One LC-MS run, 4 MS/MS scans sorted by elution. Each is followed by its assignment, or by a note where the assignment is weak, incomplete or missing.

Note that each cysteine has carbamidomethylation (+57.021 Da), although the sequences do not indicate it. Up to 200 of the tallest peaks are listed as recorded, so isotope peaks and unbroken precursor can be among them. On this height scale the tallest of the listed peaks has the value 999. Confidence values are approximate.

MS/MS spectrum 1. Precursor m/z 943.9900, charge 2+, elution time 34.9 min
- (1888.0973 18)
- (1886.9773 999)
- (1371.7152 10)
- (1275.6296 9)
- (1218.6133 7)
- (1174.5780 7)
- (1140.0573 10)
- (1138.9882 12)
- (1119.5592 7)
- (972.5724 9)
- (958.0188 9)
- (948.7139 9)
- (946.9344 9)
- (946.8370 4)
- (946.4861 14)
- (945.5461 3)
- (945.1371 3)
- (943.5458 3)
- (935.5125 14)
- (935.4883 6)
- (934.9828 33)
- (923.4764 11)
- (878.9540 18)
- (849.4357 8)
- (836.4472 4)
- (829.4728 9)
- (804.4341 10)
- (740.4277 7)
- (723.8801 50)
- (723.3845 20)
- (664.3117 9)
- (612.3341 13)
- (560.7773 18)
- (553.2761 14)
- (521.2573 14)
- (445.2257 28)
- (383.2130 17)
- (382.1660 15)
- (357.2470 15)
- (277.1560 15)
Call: AVGVDGIGVGGELYRPGDR, probability 60%; or other, probability 40%
Marked peaks: y10 = 1119.56 | y11 = 1218.61 | y12 = 1275.63 | y14++ = 723.38 | b7 = 612.33 | y13-NH3 = 1371.72 | p-H2O++ = 934.98 | p = 1886.98 | p-H2O++ iso1 = 935.49

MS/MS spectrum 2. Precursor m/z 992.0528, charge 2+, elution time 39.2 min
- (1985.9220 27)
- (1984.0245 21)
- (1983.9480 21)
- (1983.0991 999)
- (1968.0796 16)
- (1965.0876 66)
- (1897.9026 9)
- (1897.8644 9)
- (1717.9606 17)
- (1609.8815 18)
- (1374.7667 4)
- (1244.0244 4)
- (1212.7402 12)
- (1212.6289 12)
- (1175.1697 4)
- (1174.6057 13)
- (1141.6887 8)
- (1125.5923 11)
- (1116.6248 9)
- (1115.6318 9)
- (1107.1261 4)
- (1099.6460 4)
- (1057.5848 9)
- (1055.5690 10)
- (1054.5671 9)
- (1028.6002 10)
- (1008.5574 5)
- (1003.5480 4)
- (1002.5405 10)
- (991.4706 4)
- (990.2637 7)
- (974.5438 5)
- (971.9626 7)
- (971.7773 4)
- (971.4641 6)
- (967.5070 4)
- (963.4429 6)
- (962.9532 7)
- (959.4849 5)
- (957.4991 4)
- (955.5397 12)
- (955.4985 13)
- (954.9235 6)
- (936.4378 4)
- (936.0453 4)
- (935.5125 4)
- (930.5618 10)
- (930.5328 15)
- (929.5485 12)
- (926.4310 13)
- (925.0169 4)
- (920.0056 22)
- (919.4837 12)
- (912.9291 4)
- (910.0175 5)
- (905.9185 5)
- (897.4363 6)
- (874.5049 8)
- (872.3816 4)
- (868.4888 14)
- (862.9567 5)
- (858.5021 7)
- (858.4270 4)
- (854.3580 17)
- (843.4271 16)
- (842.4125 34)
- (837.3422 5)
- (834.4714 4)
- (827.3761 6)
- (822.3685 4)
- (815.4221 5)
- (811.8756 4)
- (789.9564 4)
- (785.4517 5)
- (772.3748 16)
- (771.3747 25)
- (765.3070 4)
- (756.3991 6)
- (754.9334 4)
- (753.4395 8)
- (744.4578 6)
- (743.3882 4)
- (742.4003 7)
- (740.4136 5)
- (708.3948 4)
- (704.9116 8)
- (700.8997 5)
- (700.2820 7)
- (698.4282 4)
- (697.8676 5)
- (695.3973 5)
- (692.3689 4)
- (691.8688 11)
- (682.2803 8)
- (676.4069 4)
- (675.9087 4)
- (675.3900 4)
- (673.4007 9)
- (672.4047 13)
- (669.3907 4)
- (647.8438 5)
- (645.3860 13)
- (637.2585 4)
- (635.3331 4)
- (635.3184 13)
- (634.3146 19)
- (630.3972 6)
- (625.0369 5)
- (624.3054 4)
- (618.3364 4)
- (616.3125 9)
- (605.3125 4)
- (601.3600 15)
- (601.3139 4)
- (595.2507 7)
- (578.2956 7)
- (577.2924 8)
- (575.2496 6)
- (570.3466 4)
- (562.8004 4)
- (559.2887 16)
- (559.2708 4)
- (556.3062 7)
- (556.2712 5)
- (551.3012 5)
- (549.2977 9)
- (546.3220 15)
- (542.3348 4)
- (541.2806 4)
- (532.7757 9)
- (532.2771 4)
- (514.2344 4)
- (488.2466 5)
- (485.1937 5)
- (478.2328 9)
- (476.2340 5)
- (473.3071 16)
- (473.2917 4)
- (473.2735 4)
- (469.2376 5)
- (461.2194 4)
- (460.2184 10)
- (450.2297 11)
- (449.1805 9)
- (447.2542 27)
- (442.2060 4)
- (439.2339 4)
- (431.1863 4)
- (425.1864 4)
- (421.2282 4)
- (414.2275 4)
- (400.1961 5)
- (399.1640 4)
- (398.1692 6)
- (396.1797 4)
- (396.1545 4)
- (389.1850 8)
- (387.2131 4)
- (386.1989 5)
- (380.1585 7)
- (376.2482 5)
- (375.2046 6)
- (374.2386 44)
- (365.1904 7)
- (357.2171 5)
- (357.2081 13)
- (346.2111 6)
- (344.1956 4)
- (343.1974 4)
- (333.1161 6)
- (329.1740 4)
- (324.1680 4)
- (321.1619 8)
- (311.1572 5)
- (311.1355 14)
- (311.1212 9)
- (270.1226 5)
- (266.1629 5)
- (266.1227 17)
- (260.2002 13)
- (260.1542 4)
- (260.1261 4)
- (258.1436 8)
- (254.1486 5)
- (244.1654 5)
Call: FTTGAVGHALVASVAQVNLK, probability 99%
PTMs: none | Residues whose order the peaks leave open: F1-A5, L19-K20
Marked peaks: y2 = 260.20 | y3 = 374.24 | y4 = 473.31 | y5 = 601.36 | y6 = 672.40 | y8 = 858.50 | y9 = 929.55 | y10 = 1028.60 | y11 = 1141.69 | y12 = 1212.74 | y13++ = 675.39 | y15++ = 753.44 | b5 = 478.23 | b6 = 577.29 | b7 = 634.31 | b8 = 771.37 | b9 = 842.41 | b10 = 955.50 | b11 = 1054.57 | b12 = 1125.59 | b13 = 1212.63 | b15++ = 691.87 | b17 = 1609.88 | y3-NH3 = 357.21 | y14-NH3++ = 695.40 | y18-NH3 = 1717.96 | y19-NH3++ = 910.02 | b4-H2O = 389.19 | b5-H2O = 460.22 | b6-H2O = 559.29 | b7-H2O = 616.31 | b10-H2O++ = 469.24 | a5 = 450.23 | a6 = 549.30 | p = 1983.10 | b5-H2O iso1 = 461.22 | b7 iso1 = 635.32 | b15++ iso1 = 692.37 | b8 iso1 = 772.37 | b11 iso1 = 1055.57

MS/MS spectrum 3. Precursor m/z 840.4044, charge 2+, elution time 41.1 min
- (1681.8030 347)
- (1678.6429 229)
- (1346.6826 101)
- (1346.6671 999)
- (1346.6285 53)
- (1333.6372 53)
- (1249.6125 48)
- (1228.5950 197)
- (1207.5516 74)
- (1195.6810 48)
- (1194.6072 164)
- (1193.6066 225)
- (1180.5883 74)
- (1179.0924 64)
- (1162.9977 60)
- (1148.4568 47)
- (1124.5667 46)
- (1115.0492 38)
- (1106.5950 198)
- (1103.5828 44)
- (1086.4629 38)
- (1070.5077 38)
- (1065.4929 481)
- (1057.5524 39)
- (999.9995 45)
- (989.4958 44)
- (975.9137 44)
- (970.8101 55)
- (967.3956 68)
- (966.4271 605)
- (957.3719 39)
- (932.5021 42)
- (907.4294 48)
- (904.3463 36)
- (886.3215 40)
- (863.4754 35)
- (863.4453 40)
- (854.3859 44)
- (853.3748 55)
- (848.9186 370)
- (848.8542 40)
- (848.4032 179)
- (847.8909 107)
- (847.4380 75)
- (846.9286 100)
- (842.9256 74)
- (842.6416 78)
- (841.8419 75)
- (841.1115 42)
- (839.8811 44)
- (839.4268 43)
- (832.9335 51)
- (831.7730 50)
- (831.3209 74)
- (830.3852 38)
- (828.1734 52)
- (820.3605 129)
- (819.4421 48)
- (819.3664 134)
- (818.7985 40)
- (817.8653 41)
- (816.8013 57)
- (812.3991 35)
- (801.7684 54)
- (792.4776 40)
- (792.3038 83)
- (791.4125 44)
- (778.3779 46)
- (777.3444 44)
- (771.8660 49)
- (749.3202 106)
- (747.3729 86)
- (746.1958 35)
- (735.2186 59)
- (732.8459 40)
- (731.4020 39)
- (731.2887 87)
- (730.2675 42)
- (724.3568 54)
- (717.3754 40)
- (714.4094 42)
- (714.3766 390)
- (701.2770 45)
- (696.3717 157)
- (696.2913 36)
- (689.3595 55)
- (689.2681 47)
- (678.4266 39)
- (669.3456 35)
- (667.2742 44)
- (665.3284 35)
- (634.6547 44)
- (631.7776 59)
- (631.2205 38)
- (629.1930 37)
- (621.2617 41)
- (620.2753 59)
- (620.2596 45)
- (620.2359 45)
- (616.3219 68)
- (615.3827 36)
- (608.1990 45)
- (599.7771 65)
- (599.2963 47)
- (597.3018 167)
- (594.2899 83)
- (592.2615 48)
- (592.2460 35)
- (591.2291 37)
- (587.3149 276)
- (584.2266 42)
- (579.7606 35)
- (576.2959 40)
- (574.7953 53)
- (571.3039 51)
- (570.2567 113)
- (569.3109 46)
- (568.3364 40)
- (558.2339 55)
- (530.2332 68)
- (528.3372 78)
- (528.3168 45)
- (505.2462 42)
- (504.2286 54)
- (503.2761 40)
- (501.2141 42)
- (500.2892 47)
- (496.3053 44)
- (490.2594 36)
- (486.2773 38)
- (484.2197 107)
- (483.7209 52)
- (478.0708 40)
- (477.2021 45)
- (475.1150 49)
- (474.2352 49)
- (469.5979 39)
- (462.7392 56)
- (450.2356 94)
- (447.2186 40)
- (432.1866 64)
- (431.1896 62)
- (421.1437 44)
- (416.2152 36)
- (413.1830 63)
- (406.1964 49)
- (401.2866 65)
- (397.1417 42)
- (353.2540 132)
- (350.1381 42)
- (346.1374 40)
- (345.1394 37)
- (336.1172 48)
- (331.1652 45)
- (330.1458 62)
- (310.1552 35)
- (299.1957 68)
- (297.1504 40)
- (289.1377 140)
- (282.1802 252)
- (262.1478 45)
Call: EGFPALVFAQNDESR, probability 99%
PTMs: none | Residues whose order the peaks leave open: E1-G2, A5-L6, N11-E13, S14-R15
Marked peaks: y2 = 262.15 | y5 = 620.26 | y7 = 819.37 | y8 = 966.43 | y8++ = 483.72 | y9 = 1065.49 | y11 = 1249.61 | y12 = 1346.67 | y13++ = 747.37 | b4 = 431.19 | b7 = 714.38 | b9 = 932.50 | y6-NH3 = 731.29 | y12-NH3++ = 665.33 | b4-H2O = 413.18 | b5-H2O = 484.22 | b6-H2O = 597.30 | b7-H2O = 696.37 | internal PAL = 282.18 | internal PALVF = 528.32

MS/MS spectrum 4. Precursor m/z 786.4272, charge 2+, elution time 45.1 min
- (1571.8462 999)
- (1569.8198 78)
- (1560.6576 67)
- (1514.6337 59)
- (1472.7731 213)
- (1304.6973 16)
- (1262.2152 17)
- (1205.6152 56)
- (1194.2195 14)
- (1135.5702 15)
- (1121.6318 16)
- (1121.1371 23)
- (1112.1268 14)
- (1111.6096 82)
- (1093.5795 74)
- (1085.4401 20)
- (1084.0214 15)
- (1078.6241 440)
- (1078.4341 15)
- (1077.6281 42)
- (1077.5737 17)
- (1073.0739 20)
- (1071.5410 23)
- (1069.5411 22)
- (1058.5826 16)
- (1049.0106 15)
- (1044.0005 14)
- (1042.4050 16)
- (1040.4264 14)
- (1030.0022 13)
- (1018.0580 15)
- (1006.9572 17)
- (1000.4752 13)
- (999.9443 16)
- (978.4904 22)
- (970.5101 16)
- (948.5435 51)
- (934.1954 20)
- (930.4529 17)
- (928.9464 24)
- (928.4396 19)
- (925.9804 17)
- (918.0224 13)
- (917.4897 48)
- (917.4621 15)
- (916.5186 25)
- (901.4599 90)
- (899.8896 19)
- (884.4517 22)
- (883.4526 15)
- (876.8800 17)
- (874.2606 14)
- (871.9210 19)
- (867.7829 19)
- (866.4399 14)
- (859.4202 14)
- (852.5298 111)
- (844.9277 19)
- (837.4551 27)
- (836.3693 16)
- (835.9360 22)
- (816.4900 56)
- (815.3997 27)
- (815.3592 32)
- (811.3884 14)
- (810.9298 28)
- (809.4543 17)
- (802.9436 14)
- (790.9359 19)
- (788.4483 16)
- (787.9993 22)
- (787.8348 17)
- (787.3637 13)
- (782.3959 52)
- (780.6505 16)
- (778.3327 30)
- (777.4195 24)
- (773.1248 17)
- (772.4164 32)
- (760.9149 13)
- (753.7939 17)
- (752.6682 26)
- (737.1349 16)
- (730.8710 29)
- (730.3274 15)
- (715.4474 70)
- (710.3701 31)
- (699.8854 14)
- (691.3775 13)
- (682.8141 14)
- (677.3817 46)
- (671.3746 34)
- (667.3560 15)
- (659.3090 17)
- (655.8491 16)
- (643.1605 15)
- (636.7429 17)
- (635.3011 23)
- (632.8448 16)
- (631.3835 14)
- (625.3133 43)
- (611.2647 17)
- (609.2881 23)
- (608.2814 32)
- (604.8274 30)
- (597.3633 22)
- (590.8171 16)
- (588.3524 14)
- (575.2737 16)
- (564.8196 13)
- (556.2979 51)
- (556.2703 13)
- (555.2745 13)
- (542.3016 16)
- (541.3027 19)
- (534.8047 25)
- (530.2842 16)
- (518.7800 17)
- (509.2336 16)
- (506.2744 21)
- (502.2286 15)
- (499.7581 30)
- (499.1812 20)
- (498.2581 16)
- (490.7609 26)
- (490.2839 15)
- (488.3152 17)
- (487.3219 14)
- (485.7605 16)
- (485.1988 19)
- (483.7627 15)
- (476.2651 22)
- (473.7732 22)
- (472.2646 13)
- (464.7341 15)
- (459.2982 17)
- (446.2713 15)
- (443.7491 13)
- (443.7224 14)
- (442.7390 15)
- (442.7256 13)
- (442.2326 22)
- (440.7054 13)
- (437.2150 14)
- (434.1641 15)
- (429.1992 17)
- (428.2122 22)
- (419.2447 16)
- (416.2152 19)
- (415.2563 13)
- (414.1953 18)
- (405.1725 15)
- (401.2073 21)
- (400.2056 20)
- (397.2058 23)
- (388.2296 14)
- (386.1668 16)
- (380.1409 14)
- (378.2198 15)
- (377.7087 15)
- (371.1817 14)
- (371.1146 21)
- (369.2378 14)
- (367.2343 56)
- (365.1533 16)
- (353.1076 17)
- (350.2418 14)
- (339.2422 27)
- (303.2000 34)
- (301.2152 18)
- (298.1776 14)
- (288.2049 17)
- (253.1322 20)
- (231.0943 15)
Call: VPAVEEMTTLLAAAR, probability 90%
PTMs: none | Residues whose order the peaks leave open: P2-A3, T9-L10, A12-R15
Marked peaks: y4 = 388.23 | y7 = 715.45 | y8 = 816.49 | y11 = 1205.62 | y12 = 1304.70 | y14 = 1472.77 | b4 = 367.23 | b6 = 625.31 | b10 = 1071.54 | y6-NH3 = 597.36 | y10-H2O = 1058.58 | y10-NH3++ = 530.28 | p-H2O++ = 777.42 | p = 1571.85

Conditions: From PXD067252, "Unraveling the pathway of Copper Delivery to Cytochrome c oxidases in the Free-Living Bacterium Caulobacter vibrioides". The sample analysed here came from Caulobacter vibrioides NA1000. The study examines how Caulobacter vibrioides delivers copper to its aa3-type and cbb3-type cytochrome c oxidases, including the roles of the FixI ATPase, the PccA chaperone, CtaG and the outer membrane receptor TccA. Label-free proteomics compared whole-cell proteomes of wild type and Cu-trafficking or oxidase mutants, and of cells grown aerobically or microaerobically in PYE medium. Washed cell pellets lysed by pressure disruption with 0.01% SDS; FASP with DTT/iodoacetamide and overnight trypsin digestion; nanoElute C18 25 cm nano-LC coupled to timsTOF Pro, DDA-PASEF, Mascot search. Sample details: strain: NA1000; material: whole cells. Proteolysis: trypsin. For these measurements the instrument was timsTOF Pro.